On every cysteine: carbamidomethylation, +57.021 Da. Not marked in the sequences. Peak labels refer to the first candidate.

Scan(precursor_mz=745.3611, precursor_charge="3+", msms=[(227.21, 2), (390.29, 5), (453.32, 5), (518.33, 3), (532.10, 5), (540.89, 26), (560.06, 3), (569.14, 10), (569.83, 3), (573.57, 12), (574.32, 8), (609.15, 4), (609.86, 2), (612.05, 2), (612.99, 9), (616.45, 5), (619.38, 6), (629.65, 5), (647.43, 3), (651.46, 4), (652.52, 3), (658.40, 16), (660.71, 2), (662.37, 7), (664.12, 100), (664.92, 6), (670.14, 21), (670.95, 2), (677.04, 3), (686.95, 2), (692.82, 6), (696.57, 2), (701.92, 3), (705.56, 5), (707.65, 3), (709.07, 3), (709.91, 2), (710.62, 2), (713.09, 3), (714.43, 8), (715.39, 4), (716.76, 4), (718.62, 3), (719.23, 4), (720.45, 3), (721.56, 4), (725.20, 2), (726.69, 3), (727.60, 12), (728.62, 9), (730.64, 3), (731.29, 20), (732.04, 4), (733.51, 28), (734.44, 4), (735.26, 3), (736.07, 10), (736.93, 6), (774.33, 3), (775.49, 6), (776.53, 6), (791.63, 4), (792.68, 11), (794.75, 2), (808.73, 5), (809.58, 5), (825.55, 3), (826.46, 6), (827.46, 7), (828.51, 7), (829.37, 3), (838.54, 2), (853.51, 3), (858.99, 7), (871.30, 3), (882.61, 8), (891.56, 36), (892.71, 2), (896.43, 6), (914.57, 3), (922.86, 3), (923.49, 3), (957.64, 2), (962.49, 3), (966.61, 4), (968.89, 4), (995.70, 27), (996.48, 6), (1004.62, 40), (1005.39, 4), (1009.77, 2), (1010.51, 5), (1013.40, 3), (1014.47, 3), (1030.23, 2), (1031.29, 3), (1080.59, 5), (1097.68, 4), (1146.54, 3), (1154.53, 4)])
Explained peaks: 390.29 = y3 | 518.33 = y4 | 619.38 = y5 | 733.51 = y6 | 896.43 = y7 | 612.99 = y11^2+ | 792.68 = y15^2+ | 891.56 = y17^2+ | 1004.62 = y19^2+ | 227.21 = b2 | 453.32 = b4 | 651.46 = b6 | 825.55 = b8 | 1010.51 = b10 | 1097.68 = b11 | 1154.53 = b12 | 670.14 = b14^2+ | 995.70 = y19-18^2+ | 569.14 = y10^2+ or b12-18^2+ | 734.44 = y6 isotope
Interpretation: LLPEPTSSGQSGPSYNTQSQR (near certain)
Elemental formula: C93H148N28O36
Theoretical neutral mass: 2233.0611 Da
Mass error: +0.2 ppm
Bond coverage: 12 of 20
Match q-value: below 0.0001
From protein: Ragulator complex protein LAMTOR1 (A0A8W8LCN1)
Protein positions: 26-46
Residues the ladder does not order: P3-E4, P5-T6, G9-Q10, P13-S14, S19-R21

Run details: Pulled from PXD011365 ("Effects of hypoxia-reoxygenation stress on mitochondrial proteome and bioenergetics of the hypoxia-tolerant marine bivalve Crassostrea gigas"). Organism: Magallana gigas. Conditions of this sample: material: gill mitochondria; extract: phosphoprotein-enriched mitochondrial proteins. The proteins underwent trypsin digestion. MS2 resolution: low (0.5 m/z tolerance).